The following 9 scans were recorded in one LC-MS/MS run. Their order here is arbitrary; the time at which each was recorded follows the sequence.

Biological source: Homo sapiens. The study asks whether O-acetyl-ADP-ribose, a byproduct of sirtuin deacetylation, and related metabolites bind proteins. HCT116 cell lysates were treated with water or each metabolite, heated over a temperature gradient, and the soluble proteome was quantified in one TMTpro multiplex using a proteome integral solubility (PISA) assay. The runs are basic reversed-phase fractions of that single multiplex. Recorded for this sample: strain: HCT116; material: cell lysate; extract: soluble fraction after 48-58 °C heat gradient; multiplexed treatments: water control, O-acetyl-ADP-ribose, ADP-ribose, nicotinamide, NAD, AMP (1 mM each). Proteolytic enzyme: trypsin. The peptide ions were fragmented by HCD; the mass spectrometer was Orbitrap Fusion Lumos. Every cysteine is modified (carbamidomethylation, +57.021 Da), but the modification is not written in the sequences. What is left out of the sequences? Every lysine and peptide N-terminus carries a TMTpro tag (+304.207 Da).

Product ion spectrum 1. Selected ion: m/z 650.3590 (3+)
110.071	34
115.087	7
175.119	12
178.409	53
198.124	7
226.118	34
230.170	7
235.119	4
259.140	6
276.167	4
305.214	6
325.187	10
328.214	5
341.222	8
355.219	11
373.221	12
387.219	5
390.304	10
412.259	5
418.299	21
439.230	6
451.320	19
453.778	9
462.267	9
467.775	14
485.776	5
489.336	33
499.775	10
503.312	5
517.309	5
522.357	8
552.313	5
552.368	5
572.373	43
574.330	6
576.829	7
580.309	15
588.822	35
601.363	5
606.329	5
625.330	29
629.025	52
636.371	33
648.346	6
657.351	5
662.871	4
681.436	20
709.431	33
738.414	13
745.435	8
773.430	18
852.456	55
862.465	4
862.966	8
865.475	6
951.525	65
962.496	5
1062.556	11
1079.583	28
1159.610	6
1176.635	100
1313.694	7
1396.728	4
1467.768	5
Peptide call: IAM[+15.9949]HPQVNIYSVTR
Probability correct: 0.99
Ion assignments: 1176.64 (y10), 951.53 (y8), 852.46 (y7), 629.03 (parent-64^3), 572.37 (b3-64), 588.82 (y10^2), 110.07 (imm. H), 226.12 (PQ internal), 636.37 (b3), 489.34 (b2), 709.43 (b4-64), 625.33 (y5), 1079.58 (y9), 418.30 (b1), 773.43 (b4), 580.31 (y10-17^2), 738.41 (y6), 175.12 (y1), 1062.56 (y9-17), 390.30 (a1), 325.19 (PQV internal), 499.78 (b6^2), 462.27 (y4), 745.44 (a4), 1313.69 (y11), 198.12 (PQ-28 internal), 648.35 (y11-18^2), 259.14 (y2-17), 1159.61 (y10-17), 305.21 (intact tag), 439.23 (PQVN internal), 387.22 (b4^2), 552.31 (PQVNI internal), 606.33 (b8^2), 1467.77 (y13-64), 657.35 (y11^2), 662.87 (b9^2), 276.17 (y2), 1396.73 (y12-64), 235.12 (HP internal)
RT: 31.9 min

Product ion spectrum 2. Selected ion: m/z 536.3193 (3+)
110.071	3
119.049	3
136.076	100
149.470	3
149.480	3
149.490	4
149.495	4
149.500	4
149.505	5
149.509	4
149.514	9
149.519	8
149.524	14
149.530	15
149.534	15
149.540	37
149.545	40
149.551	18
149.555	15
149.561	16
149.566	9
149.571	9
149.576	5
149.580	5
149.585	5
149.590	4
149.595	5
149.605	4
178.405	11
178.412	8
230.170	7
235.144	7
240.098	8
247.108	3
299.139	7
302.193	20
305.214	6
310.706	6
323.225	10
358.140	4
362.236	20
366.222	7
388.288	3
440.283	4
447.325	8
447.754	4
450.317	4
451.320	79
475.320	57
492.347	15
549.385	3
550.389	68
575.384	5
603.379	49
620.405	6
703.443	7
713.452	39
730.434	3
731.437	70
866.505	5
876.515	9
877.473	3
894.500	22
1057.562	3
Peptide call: GLQQYYVK
Probability correct: 0.99
Ion assignments: 136.08 (imm. Y), 451.32 (y1), 731.44 (b4), 550.39 (y2), 475.32 (b2), 603.38 (b3), 713.45 (y3), 894.50 (b5), 362.24 (b1), 876.52 (y4), 447.33 (a2), 703.44 (a4), 305.21 (intact tag), 866.51 (a5), 575.38 (a3), 877.47 (b5-17), 1057.56 (b6)
RT: 33.2 min

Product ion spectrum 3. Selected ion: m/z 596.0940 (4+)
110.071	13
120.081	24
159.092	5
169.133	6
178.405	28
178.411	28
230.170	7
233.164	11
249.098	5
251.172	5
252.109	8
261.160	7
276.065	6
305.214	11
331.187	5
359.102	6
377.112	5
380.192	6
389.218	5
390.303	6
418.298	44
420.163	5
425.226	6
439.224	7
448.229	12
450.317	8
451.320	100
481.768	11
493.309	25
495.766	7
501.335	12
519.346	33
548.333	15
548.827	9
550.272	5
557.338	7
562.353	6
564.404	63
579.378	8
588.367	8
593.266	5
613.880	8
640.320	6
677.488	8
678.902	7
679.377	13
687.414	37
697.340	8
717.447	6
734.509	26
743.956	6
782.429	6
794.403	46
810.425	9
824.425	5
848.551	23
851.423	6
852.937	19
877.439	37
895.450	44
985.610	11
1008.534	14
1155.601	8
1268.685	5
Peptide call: LTCDTIFIQHNGLIK
Probability correct: 0.99
Ion assignments: 451.32 (y1), 564.40 (y2), 794.40 (b4), 418.30 (b1), 895.45 (b5), 687.41 (y9^2), 877.44 (b5-18), 519.35 (b2), 734.51 (y4), 493.31 (y6^2), 120.08 (imm. F), 848.55 (y5), 852.94 (b12^2), 1008.53 (b6), 679.38 (b3), 110.07 (imm. H), 501.34 (b2-18), 233.16 (IF-28 internal), 305.21 (intact tag), 985.61 (y6), 548.83 (y7-17^2), 252.11 (HN internal), 1155.60 (b7), 613.88 (y8^2), 677.49 (y3), 557.34 (y7^2), 678.90 (y9-17^2), 261.16 (IF internal), 276.07 (CD internal), 359.10 (TCD-18 internal), 390.30 (a1), 743.96 (y10^2), 377.11 (TCD internal), 1268.69 (b8), 389.22 (FIQ internal), 824.43 (b11^2)
RT: 69.6 min

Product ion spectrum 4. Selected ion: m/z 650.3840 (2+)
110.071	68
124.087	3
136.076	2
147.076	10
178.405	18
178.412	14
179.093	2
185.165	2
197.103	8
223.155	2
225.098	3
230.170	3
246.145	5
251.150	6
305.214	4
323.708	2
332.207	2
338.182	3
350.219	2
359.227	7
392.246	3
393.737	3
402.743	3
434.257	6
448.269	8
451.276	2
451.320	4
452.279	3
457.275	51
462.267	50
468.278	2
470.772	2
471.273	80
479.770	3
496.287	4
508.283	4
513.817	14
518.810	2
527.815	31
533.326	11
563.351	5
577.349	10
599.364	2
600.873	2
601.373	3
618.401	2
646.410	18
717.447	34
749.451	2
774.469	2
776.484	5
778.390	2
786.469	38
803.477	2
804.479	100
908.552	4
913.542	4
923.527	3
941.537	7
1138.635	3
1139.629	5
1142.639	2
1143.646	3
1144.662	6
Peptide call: EVLASHLVQ
Probability correct: 0.99
Ion assignments: 804.48 (b5), 471.27 (b6^2), 110.07 (imm. H), 462.27 (b6-18^2), 786.47 (b5-18), 717.45 (b4), 527.82 (b7^2), 646.41 (b3), 533.33 (b2), 147.08 (y1), 577.35 (b8^2), 197.10 (SH-28 internal), 359.23 (y3), 941.54 (b6), 434.26 (b1), 251.15 (HL internal), 246.15 (y2), 776.48 (a5), 913.54 (a6), 496.29 (y4), 305.21 (intact tag), 338.18 (SHL internal), 225.10 (SH internal), 923.53 (b6-18), 350.22 (HLV internal), 223.16 (HL-28 internal), 518.81 (b7-18^2)
RT: 34.1 min

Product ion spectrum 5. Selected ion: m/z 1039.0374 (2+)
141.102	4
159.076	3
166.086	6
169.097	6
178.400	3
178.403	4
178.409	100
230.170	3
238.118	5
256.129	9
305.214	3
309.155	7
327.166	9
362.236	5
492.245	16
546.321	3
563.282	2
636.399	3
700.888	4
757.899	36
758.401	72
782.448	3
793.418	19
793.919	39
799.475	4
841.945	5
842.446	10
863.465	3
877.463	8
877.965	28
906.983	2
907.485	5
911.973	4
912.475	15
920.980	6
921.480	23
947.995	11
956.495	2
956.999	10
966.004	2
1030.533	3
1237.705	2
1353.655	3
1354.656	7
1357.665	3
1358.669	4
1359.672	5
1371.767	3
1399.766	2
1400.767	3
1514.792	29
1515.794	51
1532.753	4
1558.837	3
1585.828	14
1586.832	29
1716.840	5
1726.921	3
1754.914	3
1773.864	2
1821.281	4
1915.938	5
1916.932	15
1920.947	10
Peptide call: GPSPRPPATAYDAPASAF
Probability correct: 0.99
Ion assignments: 1515.79 (b12 M+1), 757.90 (b12^2), 1514.79 (b12), 793.42 (b13^2), 492.25 (y5), 1585.83 (b13), 842.45 (b14^2 M+1), 256.13 (PAS internal), 327.17 (APAS internal), 877.46 (b15^2), 166.09 (y1), 920.98 (b16^2), 362.24 (b1), 841.95 (b14^2), 238.12 (PAS-18 internal), 911.97 (b16-18^2), 799.48 (b5), 1400.77 (b11 M+1), 546.32 (b3), 782.45 (b5-17), 1030.53 (parent-17^2), 305.21 (intact tag), 1371.77 (a11), 956.50 (b17^2), 1399.77 (b11), 563.28 (y6)
RT: 36.6 min

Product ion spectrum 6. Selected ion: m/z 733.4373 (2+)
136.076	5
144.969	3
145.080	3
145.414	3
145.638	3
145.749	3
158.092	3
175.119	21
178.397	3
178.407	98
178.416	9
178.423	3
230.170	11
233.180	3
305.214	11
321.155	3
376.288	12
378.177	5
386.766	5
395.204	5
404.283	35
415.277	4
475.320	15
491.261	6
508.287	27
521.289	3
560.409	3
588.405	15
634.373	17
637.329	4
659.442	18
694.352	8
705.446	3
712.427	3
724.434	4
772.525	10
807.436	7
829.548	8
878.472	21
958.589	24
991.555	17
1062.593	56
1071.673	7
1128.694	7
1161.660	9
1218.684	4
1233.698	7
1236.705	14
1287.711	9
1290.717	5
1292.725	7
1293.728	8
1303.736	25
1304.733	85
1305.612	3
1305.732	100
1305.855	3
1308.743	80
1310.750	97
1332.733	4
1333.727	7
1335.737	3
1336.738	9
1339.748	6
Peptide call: VALALGELGYR
Probability correct: 0.99
Ion assignments: 1062.59 (y10), 404.28 (b1), 508.29 (y4), 958.59 (b7), 175.12 (y1), 878.47 (y8), 659.44 (b4), 991.56 (y9), 588.41 (b3), 475.32 (b2), 376.29 (a1), 305.21 (intact tag), 772.53 (b5), 694.35 (y6), 829.55 (b6), 807.44 (y7), 1128.69 (b9), 1071.67 (b8), 491.26 (y4-17), 378.18 (y3-17), 136.08 (imm. Y), 395.20 (y3), 637.33 (y5), 724.43 (parent-18^2), 321.16 (y2-17), 560.41 (a3), 158.09 (y1-17)
RT: 73.1 min

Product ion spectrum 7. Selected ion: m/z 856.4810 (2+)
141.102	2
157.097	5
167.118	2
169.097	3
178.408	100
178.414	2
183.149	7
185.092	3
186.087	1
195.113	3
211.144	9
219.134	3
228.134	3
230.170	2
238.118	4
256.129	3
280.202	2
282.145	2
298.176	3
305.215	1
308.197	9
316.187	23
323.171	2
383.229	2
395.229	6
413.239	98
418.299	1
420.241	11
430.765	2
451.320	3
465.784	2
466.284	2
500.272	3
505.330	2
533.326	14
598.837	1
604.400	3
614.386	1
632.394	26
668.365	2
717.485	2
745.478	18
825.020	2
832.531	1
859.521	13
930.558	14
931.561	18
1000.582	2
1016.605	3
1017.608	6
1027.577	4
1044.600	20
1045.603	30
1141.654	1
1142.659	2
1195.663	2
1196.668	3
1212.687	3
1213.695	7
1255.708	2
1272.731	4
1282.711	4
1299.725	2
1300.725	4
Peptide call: DIVINANPASPPLS
Probability correct: 0.99
Ion assignments: 413.24 (y4), 632.39 (b3), 316.19 (y3), 1044.60 (b7), 745.48 (b4), 533.33 (b2), 930.56 (b6), 859.52 (b5), 420.24 (b1), 211.14 (PL internal), 308.20 (PPL internal), 183.15 (PL-28 internal), 395.23 (y4-18), 157.10 (SP-28 internal), 238.12 (PAS-18 internal), 1027.58 (b7-17), 195.11 (PP internal), 298.18 (y3-18), 1016.61 (a7), 1212.69 (b9), 256.13 (PAS internal), 185.09 (SP internal), 169.10 (PA internal), 500.27 (y5), 219.13 (y2), 228.13 (IN internal), 604.40 (a3), 717.49 (a4), 167.12 (PP-28 internal), 1299.73 (b10), 282.15 (SPP internal), 141.10 (PA-28 internal), 1195.66 (b9-17), 668.37 (y7), 505.33 (a2), 614.39 (b3-18), 186.09 (NA internal), 1141.65 (b8), 305.22 (intact tag)
RT: 63.0 min

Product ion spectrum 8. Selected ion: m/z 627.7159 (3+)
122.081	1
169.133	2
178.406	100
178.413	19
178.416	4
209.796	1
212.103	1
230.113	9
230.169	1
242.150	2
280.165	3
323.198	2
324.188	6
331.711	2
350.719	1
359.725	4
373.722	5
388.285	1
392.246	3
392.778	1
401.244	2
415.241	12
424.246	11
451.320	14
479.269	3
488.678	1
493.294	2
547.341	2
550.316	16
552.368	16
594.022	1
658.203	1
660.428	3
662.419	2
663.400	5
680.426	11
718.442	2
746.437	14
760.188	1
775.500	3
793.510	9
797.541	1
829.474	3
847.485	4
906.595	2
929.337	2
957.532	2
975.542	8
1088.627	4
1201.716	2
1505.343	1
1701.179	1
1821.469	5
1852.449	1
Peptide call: STGPVTQIIQTK
Probability correct: 0.99
Ion assignments: 552.37 (y2), 550.32 (b3), 746.44 (b5), 451.32 (y1), 680.43 (y3), 793.51 (y4), 975.54 (b7), 663.40 (y3-17), 847.49 (b6), 1088.63 (b8), 829.47 (b6-18), 392.25 (b1), 775.50 (y4-18), 906.60 (y5), 718.44 (a5), 493.29 (b2), 662.42 (y3-18), 957.53 (b7-18), 331.71 (y3-18^2), 1201.72 (b9)
RT: 46.9 min

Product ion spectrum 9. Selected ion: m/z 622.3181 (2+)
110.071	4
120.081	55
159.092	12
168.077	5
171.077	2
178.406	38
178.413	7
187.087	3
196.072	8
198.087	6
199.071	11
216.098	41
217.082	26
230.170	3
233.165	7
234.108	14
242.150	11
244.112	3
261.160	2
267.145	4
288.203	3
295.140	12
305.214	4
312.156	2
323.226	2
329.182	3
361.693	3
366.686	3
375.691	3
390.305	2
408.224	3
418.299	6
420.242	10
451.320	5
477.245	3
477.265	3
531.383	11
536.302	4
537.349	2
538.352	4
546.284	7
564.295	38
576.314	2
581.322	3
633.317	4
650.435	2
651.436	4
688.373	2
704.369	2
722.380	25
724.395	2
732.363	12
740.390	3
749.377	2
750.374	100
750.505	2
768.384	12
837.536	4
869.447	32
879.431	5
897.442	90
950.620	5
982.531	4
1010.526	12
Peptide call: DGSWFIQS
Probability correct: 0.99
Ion assignments: 750.37 (b4), 897.44 (b5), 120.08 (imm. F), 216.10 (y2-18), 564.30 (b3), 869.45 (a5), 217.08 (y2-17), 722.38 (a4), 234.11 (y2), 1010.53 (b6), 732.36 (b4-18), 159.09 (imm. W), 242.15 (IQ internal), 420.24 (b1), 233.17 (FI-28 internal), 546.28 (b3-18), 879.43 (b5-18), 982.53 (a6), 536.30 (a3), 305.21 (intact tag), 329.18 (y3-18), 477.27 (b2), 261.16 (FI internal)
RT: 54.4 min